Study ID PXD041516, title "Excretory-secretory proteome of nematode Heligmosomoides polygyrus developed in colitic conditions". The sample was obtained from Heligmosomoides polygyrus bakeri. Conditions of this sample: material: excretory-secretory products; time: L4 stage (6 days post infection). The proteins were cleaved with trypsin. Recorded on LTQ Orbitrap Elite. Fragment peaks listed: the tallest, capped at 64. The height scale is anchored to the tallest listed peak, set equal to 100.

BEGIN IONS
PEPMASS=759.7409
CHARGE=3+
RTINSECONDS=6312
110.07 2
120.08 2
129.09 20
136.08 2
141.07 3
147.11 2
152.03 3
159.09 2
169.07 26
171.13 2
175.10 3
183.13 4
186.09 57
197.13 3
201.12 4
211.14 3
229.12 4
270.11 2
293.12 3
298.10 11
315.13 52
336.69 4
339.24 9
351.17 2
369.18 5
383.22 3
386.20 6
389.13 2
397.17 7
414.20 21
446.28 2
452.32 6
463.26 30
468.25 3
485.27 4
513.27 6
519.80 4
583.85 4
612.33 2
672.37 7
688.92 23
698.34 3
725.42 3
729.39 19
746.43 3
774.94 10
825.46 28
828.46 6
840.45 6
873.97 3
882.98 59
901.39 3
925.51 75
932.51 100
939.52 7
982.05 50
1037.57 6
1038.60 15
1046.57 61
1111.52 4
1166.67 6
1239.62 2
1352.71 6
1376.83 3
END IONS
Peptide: GQEVVDTGDPIKIPVGPETLGR
P(correct): 99%
Modified residues: none
Molecular formula: C99H165N27O34
Mass error: -0.2 ppm
Explained intensity: 84%
Order not shown by the fragments: G1-Q2, P10-I11, P17-E18, T19-R22
Fragment matches:
- b(2), 186.09
- int. PV, 197.13
- int. EV-CO, 201.12
- int. EV, 229.12
- int. GDP, 270.11
- b(3)-NH3, 298.10
- b(3), 315.13
- y(6)^2, 336.69
- a(4), 386.20
- int. DTGD, 389.13
- b(4)-NH3, 397.17
- b(4), 414.20
- y(4), 446.28
- int. PIKI, 452.32
- y(9)^2, 463.26
- a(5), 485.27
- b(5), 513.27
- y(10)^2, 519.80
- y(11)^2, 583.85
- y(6), 672.37
- y(13)^2, 688.92
- y(7), 729.39
- y(14)^2, 746.43
- y(15)^2, 774.94
- y(16)^2, 825.46
- y(8), 828.46
- y(17)-H2O^2, 873.97
- y(17)^2, 882.98
- b(9), 901.39
- y(9), 925.51
- y(18)^2, 932.51
- y(19)^2, 982.05
- y(10), 1038.60
- y(20)^2, 1046.57
- b(11), 1111.52
- b(12), 1239.62
- b(13), 1352.71
- y(13), 1376.83